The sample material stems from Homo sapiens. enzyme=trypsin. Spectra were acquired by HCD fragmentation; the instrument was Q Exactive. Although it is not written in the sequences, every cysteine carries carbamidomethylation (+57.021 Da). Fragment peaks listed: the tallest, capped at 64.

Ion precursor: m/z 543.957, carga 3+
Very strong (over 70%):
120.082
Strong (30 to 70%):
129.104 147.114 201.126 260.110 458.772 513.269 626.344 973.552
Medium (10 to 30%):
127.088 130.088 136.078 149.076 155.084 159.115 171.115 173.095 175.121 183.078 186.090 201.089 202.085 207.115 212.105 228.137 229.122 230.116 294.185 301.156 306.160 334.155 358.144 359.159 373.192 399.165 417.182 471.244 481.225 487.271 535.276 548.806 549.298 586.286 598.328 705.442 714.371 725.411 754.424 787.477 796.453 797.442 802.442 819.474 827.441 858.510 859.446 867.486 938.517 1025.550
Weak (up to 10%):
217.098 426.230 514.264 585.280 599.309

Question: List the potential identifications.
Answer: {"EAFSVASAAAVLSHNR": "99%"}

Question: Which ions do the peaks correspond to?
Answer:
y1	175.121
y3	426.230
y5	626.344
y6	725.411
y7	796.453
y8	867.486
y9	938.517
y10	1025.550
y10 2+	513.269
y11 2+	548.806
y12 2+	598.328
b2	201.089
b2-H2O	183.078
b4-H2O	417.182
a2	173.095
internal-ASA-H2O	212.105
internal-ASA	230.116
imm F	120.082

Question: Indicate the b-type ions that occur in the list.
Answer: b2.